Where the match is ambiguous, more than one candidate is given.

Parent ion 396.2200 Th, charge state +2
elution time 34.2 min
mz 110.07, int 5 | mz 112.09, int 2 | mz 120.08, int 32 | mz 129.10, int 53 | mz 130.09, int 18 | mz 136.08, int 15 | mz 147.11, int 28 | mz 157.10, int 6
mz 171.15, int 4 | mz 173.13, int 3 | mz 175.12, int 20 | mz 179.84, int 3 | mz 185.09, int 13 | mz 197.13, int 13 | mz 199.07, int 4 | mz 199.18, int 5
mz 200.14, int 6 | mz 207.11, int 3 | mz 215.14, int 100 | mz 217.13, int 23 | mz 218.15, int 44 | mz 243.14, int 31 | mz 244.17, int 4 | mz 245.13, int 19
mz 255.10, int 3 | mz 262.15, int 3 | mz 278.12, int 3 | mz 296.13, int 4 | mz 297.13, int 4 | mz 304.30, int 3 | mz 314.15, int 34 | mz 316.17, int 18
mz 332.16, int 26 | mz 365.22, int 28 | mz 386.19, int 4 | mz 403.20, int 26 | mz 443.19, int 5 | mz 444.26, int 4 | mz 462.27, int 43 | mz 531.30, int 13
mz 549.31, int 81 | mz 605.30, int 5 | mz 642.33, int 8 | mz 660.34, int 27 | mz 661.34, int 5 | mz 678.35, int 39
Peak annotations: a2 = 215.14, y5 = 549.31, y1-H2O = 129.10, y2 = 218.15, y4 = 462.27, y6 = 678.35, int(SPF-H2O) = 314.15, Imm-F = 120.08, b2 = 243.14, y3 = 365.22, y1 = 147.11, y6-H2O = 660.34, int(SPF) = 332.16, int(SPFA) = 403.20, int(PF-CO) = 217.13, int(PF) = 245.13, y1-NH3 = 130.09, int(PFA) = 316.17, y5-H2O = 531.30, int(SP) = 185.09, y2-H2O = 200.14, int(SP-CO) = 157.10, y4-H2O = 444.26
First choice: IESPFAK
Match probability: 99%
Modified residues: none; Elemental formula: C37H58N8O11; Theoretical neutral mass: 790.4225 Da; Intensity explained: 85%; Bond coverage: 6 of 6; From protein: Zinc finger protein 830 (ZNF830, Q96NB3); Position in protein: 38-44; Taxon: Homo sapiens; Residues the ladder does not order: none

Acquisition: The sample originates from Homo sapiens. Peptides were produced with trypsin as the protease. Frag. method: HCD.